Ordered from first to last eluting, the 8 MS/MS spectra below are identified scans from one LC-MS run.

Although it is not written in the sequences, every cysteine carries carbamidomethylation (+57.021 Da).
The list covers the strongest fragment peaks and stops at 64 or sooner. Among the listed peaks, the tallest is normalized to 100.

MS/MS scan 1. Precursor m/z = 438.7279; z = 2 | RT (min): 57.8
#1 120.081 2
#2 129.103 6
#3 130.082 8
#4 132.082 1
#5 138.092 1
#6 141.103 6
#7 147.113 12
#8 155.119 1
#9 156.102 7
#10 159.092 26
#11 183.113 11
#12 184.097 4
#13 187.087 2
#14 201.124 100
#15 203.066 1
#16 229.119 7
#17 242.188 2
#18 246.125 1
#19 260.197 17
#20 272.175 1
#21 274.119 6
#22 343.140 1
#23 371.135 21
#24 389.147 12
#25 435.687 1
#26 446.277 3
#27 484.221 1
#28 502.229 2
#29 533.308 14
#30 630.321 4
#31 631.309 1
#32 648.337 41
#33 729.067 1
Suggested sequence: DLDSWLK
Assignment confidence: 99%
Bonds covered: 5 of 6
Order not shown by the fragments: D1-L2
Peak identities:
#1 120.081 2 "?"
#2 129.103 6 "y_1-H2O"
#3 130.082 8 "?"
#4 132.082 1 "?"
#5 138.092 1 "?"
#6 141.103 6 "?"
#7 147.113 12 "y_1"
#8 155.119 1 "?"
#9 156.102 7 "?"
#10 159.092 26 "imm W"
#11 183.113 11 "?"
#12 184.097 4 "?"
#13 187.087 2 "?"
#14 201.124 100 "a_2"
#15 203.066 1 "internal DS"
#16 229.119 7 "b_2"
#17 242.188 2 "y_2-H2O"
#18 246.125 1 "internal SW-CO"
#19 260.197 17 "y_2"
#20 272.175 1 "?"
#21 274.119 6 "internal SW"
#22 343.140 1 "?"
#23 371.135 21 "internal DSW-H2O"
#24 389.147 12 "internal DSW"
#25 435.687 1 "?"
#26 446.277 3 "y_3"
#27 484.221 1 "?"
#28 502.229 2 "internal LDSW"
#29 533.308 14 "y_4"
#30 630.321 4 "y_5-H2O"
#31 631.309 1 "y_5-NH3"
#32 648.337 41 "y_5"
#33 729.067 1 "?"

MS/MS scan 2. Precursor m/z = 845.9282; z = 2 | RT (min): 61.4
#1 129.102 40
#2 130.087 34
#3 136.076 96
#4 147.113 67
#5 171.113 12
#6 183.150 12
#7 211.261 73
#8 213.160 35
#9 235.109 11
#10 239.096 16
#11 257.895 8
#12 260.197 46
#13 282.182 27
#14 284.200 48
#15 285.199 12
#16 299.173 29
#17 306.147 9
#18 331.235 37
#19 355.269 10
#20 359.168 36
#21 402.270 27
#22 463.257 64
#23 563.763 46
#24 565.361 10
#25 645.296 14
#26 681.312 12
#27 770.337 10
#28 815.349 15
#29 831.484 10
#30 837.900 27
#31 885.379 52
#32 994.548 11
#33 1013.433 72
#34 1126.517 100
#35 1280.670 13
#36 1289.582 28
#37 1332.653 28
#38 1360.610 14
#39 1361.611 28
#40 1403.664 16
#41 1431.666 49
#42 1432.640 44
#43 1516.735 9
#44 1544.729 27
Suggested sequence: RSDYFTDQLYAALK
Assignment confidence: 99%
Bonds covered: 9 of 13
Order not shown by the fragments: R1-D3, Y4-T6
Peak identities:
#1 129.102 40 "y_1-H2O"
#2 130.087 34 "y_1-NH3"
#3 136.076 96 "imm Y"
#4 147.113 67 "y_1"
#5 171.113 12 "?"
#6 183.150 12 "?"
#7 211.261 73 "?"
#8 213.160 35 "?"
#9 235.109 11 "internal YA"
#10 239.096 16 "?"
#11 257.895 8 "?"
#12 260.197 46 "y_2"
#13 282.182 27 "?"
#14 284.200 48 "?"
#15 285.199 12 "?"
#16 299.173 29 "?"
#17 306.147 9 "internal YAA"
#18 331.235 37 "y_3"
#19 355.269 10 "?"
#20 359.168 36 "b_3"
#21 402.270 27 "y_4"
#22 463.257 64 "?"
#23 563.763 46 "b_9^2+"
#24 565.361 10 "?"
#25 645.296 14 "b_10^2+"
#26 681.312 12 "?"
#27 770.337 10 "b_6"
#28 815.349 15 "?"
#29 831.484 10 "?"
#30 837.900 27 "?"
#31 885.379 52 "b_7"
#32 994.548 11 "?"
#33 1013.433 72 "b_8"
#34 1126.517 100 "b_9"
#35 1280.670 13 "?"
#36 1289.582 28 "b_10"
#37 1332.653 28 "?"
#38 1360.610 14 "b_11"
#39 1361.611 28 "?"
#40 1403.664 16 "a_12"
#41 1431.666 49 "b_12"
#42 1432.640 44 "?"
#43 1516.735 9 "y_13-H2O"
#44 1544.729 27 "b_13"

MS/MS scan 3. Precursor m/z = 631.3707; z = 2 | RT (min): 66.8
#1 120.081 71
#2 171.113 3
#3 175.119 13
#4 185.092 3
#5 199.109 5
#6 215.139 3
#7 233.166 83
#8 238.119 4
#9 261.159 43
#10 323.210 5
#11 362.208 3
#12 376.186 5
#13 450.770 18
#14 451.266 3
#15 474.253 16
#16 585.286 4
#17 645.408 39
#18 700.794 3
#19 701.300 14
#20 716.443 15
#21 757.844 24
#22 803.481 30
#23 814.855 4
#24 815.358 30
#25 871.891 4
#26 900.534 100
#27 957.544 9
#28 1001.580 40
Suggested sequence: FITPSAPLLFR
Assignment confidence: 99%
Bonds covered: 6 of 10
Order not shown by the fragments: F1-I2, P7-F10
Peak identities:
#1 120.081 71 "imm F"
#2 171.113 3 "internal TP-CO"
#3 175.119 13 "y_1"
#4 185.092 3 "internal PS"
#5 199.109 5 "internal TP"
#6 215.139 3 "internal IT"
#7 233.166 83 "a_2"
#8 238.119 4 "?"
#9 261.159 43 "b_2"
#10 323.210 5 "y_5^2+"
#11 362.208 3 "b_3"
#12 376.186 5 "?"
#13 450.770 18 "y_8^2+"
#14 451.266 3 "?"
#15 474.253 16 "?"
#16 585.286 4 "?"
#17 645.408 39 "y_5"
#18 700.794 3 "?"
#19 701.300 14 "?"
#20 716.443 15 "y_6"
#21 757.844 24 "?"
#22 803.481 30 "y_7"
#23 814.855 4 "?"
#24 815.358 30 "?"
#25 871.891 4 "?"
#26 900.534 100 "y_8"
#27 957.544 9 "?"
#28 1001.580 40 "y_9"

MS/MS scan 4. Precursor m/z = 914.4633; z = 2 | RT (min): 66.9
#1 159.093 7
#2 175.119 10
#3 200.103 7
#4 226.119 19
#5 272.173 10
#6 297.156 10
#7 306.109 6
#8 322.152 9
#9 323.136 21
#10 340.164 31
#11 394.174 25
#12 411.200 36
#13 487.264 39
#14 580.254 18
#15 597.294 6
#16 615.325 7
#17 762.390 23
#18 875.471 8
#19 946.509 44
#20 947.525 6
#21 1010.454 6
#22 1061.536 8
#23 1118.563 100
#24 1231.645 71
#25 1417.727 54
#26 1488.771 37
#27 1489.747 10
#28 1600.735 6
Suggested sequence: NPQAWLGDALFQPQSR
Assignment confidence: 99%
Bonds covered: 11 of 15
Order not shown by the fragments: N1-Q3, P13-S15
Peak identities:
#1 159.093 7 "imm W"
#2 175.119 10 "y_1"
#3 200.103 7 "internal QA"
#4 226.119 19 "internal PQ"
#5 272.173 10 "?"
#6 297.156 10 "internal PQA"
#7 306.109 6 "?"
#8 322.152 9 "b_3-H2O"
#9 323.136 21 "b_3-NH3"
#10 340.164 31 "b_3"
#11 394.174 25 "b_4-NH3"
#12 411.200 36 "b_4"
#13 487.264 39 "y_4"
#14 580.254 18 "b_5-NH3"
#15 597.294 6 "?"
#16 615.325 7 "y_5"
#17 762.390 23 "y_6"
#18 875.471 8 "y_7"
#19 946.509 44 "y_8"
#20 947.525 6 "?"
#21 1010.454 6 "?"
#22 1061.536 8 "y_9"
#23 1118.563 100 "y_10"
#24 1231.645 71 "y_11"
#25 1417.727 54 "y_12"
#26 1488.771 37 "y_13"
#27 1489.747 10 "?"
#28 1600.735 6 "?"

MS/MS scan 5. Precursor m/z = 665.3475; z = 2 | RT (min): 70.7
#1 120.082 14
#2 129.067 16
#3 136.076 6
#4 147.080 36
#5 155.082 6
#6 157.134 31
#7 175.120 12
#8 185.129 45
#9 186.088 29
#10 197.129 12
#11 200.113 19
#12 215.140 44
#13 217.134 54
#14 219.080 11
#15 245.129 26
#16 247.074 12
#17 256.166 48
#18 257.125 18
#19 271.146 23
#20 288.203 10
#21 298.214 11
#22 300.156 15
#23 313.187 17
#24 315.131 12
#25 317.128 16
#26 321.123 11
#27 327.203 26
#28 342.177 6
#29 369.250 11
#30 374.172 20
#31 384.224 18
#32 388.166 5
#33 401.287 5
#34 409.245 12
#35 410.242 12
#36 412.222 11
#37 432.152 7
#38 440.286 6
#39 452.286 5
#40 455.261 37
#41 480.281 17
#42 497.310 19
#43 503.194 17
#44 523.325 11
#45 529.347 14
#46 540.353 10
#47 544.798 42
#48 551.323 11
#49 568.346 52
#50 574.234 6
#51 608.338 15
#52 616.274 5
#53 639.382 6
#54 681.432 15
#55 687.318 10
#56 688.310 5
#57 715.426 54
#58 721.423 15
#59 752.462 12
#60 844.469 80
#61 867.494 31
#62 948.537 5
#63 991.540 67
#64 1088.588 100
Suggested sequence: ALAAQILADMGQAG
Assignment confidence: 99%
Bonds covered: 8 of 13
Order not shown by the fragments: A1-L2, M10-G14
Peak identities:
#1 120.082 14 "?"
#2 129.067 16 "y_2-H2O"
#3 136.076 6 "?"
#4 147.080 36 "?"
#5 155.082 6 "?"
#6 157.134 31 "a_2"
#7 175.120 12 "?"
#8 185.129 45 "b_2"
#9 186.088 29 "?"
#10 197.129 12 "?"
#11 200.113 19 "?"
#12 215.140 44 "?"
#13 217.134 54 "?"
#14 219.080 11 "?"
#15 245.129 26 "?"
#16 247.074 12 "?"
#17 256.166 48 "b_3"
#18 257.125 18 "y_3-H2O"
#19 271.146 23 "?"
#20 288.203 10 "?"
#21 298.214 11 "internal ILA"
#22 300.156 15 "internal LAD"
#23 313.187 17 "internal AQI"
#24 315.131 12 "y_4-NH3"
#25 317.128 16 "internal MGQ"
#26 321.123 11 "?"
#27 327.203 26 "b_4"
#28 342.177 6 "?"
#29 369.250 11 "?"
#30 374.172 20 "?"
#31 384.224 18 "internal LAAQ"
#32 388.166 5 "internal MGQA"
#33 401.287 5 "?"
#34 409.245 12 "?"
#35 410.242 12 "?"
#36 412.222 11 "?"
#37 432.152 7 "internal DMGQ"
#38 440.286 6 "?"
#39 452.286 5 "?"
#40 455.261 37 "b_5"
#41 480.281 17 "?"
#42 497.310 19 "?"
#43 503.194 17 "?"
#44 523.325 11 "?"
#45 529.347 14 "?"
#46 540.353 10 "a_6"
#47 544.798 42 "?"
#48 551.323 11 "b_6-NH3"
#49 568.346 52 "b_6"
#50 574.234 6 "?"
#51 608.338 15 "?"
#52 616.274 5 "?"
#53 639.382 6 "?"
#54 681.432 15 "b_7"
#55 687.318 10 "?"
#56 688.310 5 "?"
#57 715.426 54 "?"
#58 721.423 15 "?"
#59 752.462 12 "b_8"
#60 844.469 80 "?"
#61 867.494 31 "b_9"
#62 948.537 5 "?"
#63 991.540 67 "?"
#64 1088.588 100 "?"
Likely also present: EIPFEWQILR (2+, m/z 665.86): 175.12 -> y_1, 288.20 -> y_2, 401.29 -> y_3, 529.35 -> y_4, 715.43 -> y_5, 844.47 -> y_6, 991.54 -> y_7, 1088.59 -> y_8

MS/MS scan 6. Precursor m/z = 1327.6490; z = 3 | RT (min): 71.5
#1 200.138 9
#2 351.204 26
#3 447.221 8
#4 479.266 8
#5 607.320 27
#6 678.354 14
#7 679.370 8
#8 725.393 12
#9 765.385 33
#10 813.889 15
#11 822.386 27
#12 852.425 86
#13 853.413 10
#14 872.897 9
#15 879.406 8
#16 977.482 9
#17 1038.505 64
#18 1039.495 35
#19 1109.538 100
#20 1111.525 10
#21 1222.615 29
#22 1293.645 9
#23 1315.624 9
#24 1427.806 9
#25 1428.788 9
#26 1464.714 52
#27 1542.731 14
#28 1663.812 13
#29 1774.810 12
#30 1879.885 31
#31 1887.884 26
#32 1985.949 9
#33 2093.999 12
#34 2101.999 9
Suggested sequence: NISSGVAHVNSTFNNTMITITDAQGNAIAWSSAGAQGFK
Assignment confidence: 90%
Bonds covered: 17 of 38
Order not shown by the fragments: N1-N15, T19-I20, T21-D22, A23-Q24, G25-N26, G34-A35, G37-K39
Peak identities:
#1 200.138 9 "a_2"
#2 351.204 26 "y_3"
#3 447.221 8 "?"
#4 479.266 8 "y_4"
#5 607.320 27 "y_6"
#6 678.354 14 "y_7"
#7 679.370 8 "?"
#8 725.393 12 "?"
#9 765.385 33 "y_8"
#10 813.889 15 "b_16-NH3^2+"
#11 822.386 27 "b_16^2+"
#12 852.425 86 "y_9"
#13 853.413 10 "?"
#14 872.897 9 "?"
#15 879.406 8 "b_17-NH3^2+"
#16 977.482 9 "?"
#17 1038.505 64 "y_10"
#18 1039.495 35 "?"
#19 1109.538 100 "y_11"
#20 1111.525 10 "?"
#21 1222.615 29 "y_12"
#22 1293.645 9 "y_13"
#23 1315.624 9 "?"
#24 1427.806 9 "?"
#25 1428.788 9 "?"
#26 1464.714 52 "y_15"
#27 1542.731 14 "b_15"
#28 1663.812 13 "y_17"
#29 1774.810 12 "b_17"
#30 1879.885 31 "y_19"
#31 1887.884 26 "b_18"
#32 1985.949 9 "?"
#33 2093.999 12 "y_21"
#34 2101.999 9 "b_20"

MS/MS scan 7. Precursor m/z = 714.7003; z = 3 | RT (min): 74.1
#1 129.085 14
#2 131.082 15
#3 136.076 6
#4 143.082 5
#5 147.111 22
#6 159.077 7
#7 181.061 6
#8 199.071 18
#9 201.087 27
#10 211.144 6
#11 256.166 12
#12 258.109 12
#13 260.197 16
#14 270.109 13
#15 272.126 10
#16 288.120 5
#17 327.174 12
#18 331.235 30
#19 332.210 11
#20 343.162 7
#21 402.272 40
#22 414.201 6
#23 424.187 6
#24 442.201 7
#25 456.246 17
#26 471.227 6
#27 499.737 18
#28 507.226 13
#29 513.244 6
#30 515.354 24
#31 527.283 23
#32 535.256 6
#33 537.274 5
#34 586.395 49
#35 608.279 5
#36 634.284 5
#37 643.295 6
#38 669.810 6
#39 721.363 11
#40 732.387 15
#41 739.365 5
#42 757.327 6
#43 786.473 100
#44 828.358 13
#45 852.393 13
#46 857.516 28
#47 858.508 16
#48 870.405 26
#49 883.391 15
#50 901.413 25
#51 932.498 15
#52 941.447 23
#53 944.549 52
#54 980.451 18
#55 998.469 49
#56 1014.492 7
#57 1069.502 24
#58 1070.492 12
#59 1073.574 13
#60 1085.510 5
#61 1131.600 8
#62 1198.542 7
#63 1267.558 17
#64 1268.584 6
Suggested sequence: LPYYTTMAGAESAAEAIAALK
Assignment confidence: 95%
Bonds covered: 16 of 20
Order not shown by the fragments: L1-P2, A14-E15
Peak identities:
#1 129.085 14 "?"
#2 131.082 15 "internal SA-CO"
#3 136.076 6 "imm Y"
#4 143.082 5 "internal AA"
#5 147.111 22 "y_1"
#6 159.077 7 "internal SA"
#7 181.061 6 "?"
#8 199.071 18 "?"
#9 201.087 27 "internal AE"
#10 211.144 6 "b_2"
#11 256.166 12 "internal AIA"
#12 258.109 12 "internal GAE"
#13 260.197 16 "y_2"
#14 270.109 13 "internal AES-H2O"
#15 272.126 10 "internal AAE"
#16 288.120 5 "internal AES"
#17 327.174 12 "?"
#18 331.235 30 "y_3"
#19 332.210 11 "?"
#20 343.162 7 "internal AAEA"
#21 402.272 40 "y_4"
#22 414.201 6 "?"
#23 424.187 6 "internal PYY"
#24 442.201 7 "?"
#25 456.246 17 "?"
#26 471.227 6 "?"
#27 499.737 18 "?"
#28 507.226 13 "?"
#29 513.244 6 "?"
#30 515.354 24 "y_5"
#31 527.283 23 "?"
#32 535.256 6 "?"
#33 537.274 5 "b_4"
#34 586.395 49 "y_6"
#35 608.279 5 "?"
#36 634.284 5 "?"
#37 643.295 6 "?"
#38 669.810 6 "?"
#39 721.363 11 "b_6-H2O"
#40 732.387 15 "?"
#41 739.365 5 "b_6"
#42 757.327 6 "internal PYYTTM"
#43 786.473 100 "y_8"
#44 828.358 13 "?"
#45 852.393 13 "b_7-H2O"
#46 857.516 28 "y_9"
#47 858.508 16 "?"
#48 870.405 26 "b_7"
#49 883.391 15 "?"
#50 901.413 25 "?"
#51 932.498 15 "?"
#52 941.447 23 "b_8"
#53 944.549 52 "y_10"
#54 980.451 18 "b_9-H2O"
#55 998.469 49 "b_9"
#56 1014.492 7 "?"
#57 1069.502 24 "b_10"
#58 1070.492 12 "?"
#59 1073.574 13 "y_11"
#60 1085.510 5 "?"
#61 1131.600 8 "?"
#62 1198.542 7 "b_11"
#63 1267.558 17 "b_12-H2O"
#64 1268.584 6 "?"

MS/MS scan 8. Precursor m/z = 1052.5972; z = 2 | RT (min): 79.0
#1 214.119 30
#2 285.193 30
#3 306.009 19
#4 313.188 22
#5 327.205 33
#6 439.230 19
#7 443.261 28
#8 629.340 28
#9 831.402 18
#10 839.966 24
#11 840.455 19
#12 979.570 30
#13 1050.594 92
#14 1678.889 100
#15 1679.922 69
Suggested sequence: VGGVLPGPVVTALISDWPQAK
Assignment confidence: 90%
Bonds covered: 6 of 20
Order not shown by the fragments: V1-G3, P6-I14, S15-D16, P18-K21
Peak identities:
#1 214.119 30 "b_3"
#2 285.193 30 "a_4"
#3 306.009 19 "?"
#4 313.188 22 "b_4"
#5 327.205 33 "internal GGVL"
#6 439.230 19 "?"
#7 443.261 28 "y_4"
#8 629.340 28 "y_5"
#9 831.402 18 "y_7"
#10 839.966 24 "y_16^2+"
#11 840.455 19 "?"
#12 979.570 30 "?"
#13 1050.594 92 "?"
#14 1678.889 100 "y_16"
#15 1679.922 69 "?"

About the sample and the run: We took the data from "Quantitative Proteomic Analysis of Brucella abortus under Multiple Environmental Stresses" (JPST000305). Material from Brucella abortus was analysed. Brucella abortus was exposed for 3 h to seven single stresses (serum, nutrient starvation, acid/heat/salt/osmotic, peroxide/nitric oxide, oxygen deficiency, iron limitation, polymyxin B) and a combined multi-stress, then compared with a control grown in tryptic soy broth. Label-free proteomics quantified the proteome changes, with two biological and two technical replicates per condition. Sample conditions: strain: 104-M; material: cells. Cleavage enzyme: trypsin. Data were collected on Q Exactive.